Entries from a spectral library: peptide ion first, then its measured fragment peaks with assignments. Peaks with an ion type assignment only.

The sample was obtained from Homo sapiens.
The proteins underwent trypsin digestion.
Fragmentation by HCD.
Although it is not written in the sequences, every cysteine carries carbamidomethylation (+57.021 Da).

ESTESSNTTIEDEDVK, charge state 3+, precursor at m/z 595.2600
734.317 ... 100 y6
847.400 ... 71 y7
246.180 ... 53 y2
605.276 ... 32 y5
102.055 ... 26 a1
948.448 ... 23 y8
199.070 ... 21 b2-H2O
490.249 ... 20 y4
147.112 ... 18 y1
130.086 ... 15 y1-NH3
300.118 ... 14 b3-H2O
129.102 ... 14 y1-H2O
187.143 ... 13 int TI-CO
215.138 ... 13 int TI
189.086 ... 12 a2
716.305 ... 12 y6-H2O
231.097 ... 11 int TE
213.086 ... 11 int TE-H2O
361.205 ... 11 y3
203.101 ... 11 int TT
217.082 ... 10 b2
360.102 ... 6 int DED
429.159 ... 6 b4-H2O
245.075 ... 6 int ED
489.144 ... 6 int EDED
318.129 ... 5 b3
818.309 ... 4 b8-H2O
243.133 ... 4 int IE
919.361 ... 4 b9-H2O
1049.497 ... 4 y9
Posterior probability: 99%